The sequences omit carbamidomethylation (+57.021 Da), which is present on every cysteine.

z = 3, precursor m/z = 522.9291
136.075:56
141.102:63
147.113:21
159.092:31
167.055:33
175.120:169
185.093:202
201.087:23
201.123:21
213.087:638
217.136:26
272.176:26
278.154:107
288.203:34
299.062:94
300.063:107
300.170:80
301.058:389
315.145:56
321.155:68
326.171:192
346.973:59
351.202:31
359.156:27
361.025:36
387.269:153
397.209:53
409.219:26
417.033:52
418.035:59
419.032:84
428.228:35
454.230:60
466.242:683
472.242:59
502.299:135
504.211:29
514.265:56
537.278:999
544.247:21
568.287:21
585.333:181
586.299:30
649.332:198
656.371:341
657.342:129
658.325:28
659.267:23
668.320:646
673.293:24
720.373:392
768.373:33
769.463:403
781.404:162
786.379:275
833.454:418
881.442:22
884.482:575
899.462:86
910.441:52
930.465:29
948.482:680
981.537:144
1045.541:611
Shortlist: {"IWQSAAELMAGAYR": "confident"}
Modified residues: none
Chemical formula: C70H107N19O20S
Calculated mass: 1565.7660 Da
Precursor error: -0.4 ppm
Explained intensity: 35%
Bonds covered: 10 of 13
Taxon: Trichoplusia ni
Fragment matches: [(136.075, "Imm-Y"), (159.092, "Imm-W"), (175.120, "y1"), (272.176, "a2"), (300.170, "b2"), (321.155, "y2-NH3"), (359.156, "internal SAAE"), (409.219, "y3"), (428.228, "b3"), (466.242, "y4"), (537.278, "y5"), (568.287, "b5-H2O"), (586.299, "b5"), (657.342, "b6"), (668.320, "y6"), (768.373, "b7-H2O"), (781.404, "y7"), (786.379, "b7"), (881.442, "b8-H2O"), (899.462, "b8"), (910.441, "y8")]

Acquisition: The study covers Spodoptera frugiperda and Trichoplusia ni. Conditions of this sample: strain: High Five; material: cells; extract: tryptic peptides, high pH reversed-phase prefractionated; method: MaxQuant Andromeda peak list, HCD FTMS. Proteins were subjected to digestion with trypsin. Peaks come from MaxQuant's processed lists, in which most multiply charged fragments are given as 1+.